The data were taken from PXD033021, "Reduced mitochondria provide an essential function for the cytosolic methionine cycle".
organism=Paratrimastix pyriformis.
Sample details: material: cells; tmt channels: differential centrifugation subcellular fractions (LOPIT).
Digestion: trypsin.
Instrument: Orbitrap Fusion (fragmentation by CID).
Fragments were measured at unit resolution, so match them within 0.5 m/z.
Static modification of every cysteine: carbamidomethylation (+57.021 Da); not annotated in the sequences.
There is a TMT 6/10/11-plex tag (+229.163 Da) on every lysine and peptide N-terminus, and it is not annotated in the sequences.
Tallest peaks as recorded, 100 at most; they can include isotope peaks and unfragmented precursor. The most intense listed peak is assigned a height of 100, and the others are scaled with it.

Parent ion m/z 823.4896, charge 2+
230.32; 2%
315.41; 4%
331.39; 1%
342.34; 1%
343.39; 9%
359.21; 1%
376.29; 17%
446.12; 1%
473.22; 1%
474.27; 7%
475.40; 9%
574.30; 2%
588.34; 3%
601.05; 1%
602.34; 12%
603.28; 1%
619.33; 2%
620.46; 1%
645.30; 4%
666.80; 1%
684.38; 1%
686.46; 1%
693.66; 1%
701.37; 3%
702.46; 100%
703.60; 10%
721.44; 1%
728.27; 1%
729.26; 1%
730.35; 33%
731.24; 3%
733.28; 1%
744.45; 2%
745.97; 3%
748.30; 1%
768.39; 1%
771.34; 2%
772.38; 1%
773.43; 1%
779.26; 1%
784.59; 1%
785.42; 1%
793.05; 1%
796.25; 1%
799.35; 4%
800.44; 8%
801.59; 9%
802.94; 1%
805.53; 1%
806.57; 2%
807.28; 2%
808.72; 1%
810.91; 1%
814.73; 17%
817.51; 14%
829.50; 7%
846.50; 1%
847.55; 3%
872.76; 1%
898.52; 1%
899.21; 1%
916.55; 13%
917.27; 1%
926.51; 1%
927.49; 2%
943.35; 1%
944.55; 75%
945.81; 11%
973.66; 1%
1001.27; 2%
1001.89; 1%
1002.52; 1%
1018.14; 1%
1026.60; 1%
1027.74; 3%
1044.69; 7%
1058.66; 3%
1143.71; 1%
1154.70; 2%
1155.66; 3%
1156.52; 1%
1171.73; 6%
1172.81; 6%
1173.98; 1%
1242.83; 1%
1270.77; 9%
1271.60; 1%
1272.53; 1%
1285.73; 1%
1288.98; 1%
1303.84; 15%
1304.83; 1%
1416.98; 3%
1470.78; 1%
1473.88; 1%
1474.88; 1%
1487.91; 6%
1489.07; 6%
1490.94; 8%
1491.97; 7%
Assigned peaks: 376.29 y1, 475.40 y2, 588.34 y3, 702.46 y5, 817.51 y6, 916.55 y7, 1044.69 y8, 1172.81 y9, 1303.84 y10, 343.39 b1, 474.27 b2, 602.34 b3, 730.35 b4, 829.50 b5, 944.55 b6, 1058.66 b8, 1171.73 b9, 1270.77 b10, 800.44 y6-NH3, 1027.74 y8-NH3, 1155.66 y9-NH3, 927.49 b6-NH3, 315.41 a1, 574.30 a3, 801.59 a5, 814.73 precursor-H2O^2, 603.28 b3 M+1, 703.60 y5 M+1, 731.24 b4 M+1, 1156.52 y9-NH3 M+1, 1173.98 y9 M+1, 1271.60 b10 M+1, 1304.83 y10 M+1
Candidate peptides:
1) IMQQVN(deam)GGLVK (high)
Modified residues: deamidation on N6; Chemical formula: C67[13C]8H130N16[15N]2O20S; Theoretical neutral mass: 1644.9639 Da; Precursor mass error: +0.5 ppm; Matched intensity: 78%; Source protein: Long chain acyl-CoA synthetase 7 (PAPYR_3530, A0ABQ8UMS4); Observed mass: 1644.965 Da; Residues the ladder does not order: none